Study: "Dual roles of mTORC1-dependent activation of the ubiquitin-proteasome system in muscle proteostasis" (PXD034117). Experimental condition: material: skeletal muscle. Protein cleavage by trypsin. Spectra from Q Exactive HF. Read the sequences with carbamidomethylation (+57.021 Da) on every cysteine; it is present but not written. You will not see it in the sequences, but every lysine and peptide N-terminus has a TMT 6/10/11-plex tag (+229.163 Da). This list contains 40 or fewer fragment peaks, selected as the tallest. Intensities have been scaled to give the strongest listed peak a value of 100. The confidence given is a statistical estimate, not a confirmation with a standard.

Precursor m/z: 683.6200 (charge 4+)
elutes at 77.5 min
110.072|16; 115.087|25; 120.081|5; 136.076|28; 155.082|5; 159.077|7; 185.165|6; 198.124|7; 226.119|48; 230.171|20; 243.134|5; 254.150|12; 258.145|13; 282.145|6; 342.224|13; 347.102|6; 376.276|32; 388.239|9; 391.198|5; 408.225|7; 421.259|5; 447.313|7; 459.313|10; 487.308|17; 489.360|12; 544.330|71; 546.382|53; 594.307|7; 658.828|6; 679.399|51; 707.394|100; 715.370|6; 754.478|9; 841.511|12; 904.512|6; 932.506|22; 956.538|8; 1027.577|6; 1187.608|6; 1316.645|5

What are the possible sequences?
TGVGYPQLSAVIECADSAHGLK, 0.99

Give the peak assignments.
- imm(H), 110.072
- imm(Y), 136.076
- SA internal, 159.077
- PQ-28 internal, 198.124
- PQ internal, 226.119
- cleaved tag, 230.171
- IE internal, 243.134
- SAV internal, 258.145
- y4^2+, 342.224
- CAD internal, 347.102
- y1, 376.276
- b2, 388.239
- y6^2+, 421.259
- a3, 459.313
- b3, 487.308
- y2, 489.360
- b4, 544.330
- y3, 546.382
- y9^2+, 594.307
- y10^2+, 658.828
- a5, 679.399
- b5, 707.394
- y11^2+, 715.370
- y5, 754.478
- y6, 841.511
- a7, 904.512
- b7, 932.506
- y7, 956.538
- y8, 1027.577
- y9, 1187.608
- y10, 1316.645

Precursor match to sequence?
That is an error of +3.4 ppm, since the calculated m/z is 683.6177.

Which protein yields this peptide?
GMP reductase 1 (Gmpr, Q9DCZ1), residues 192 to 213.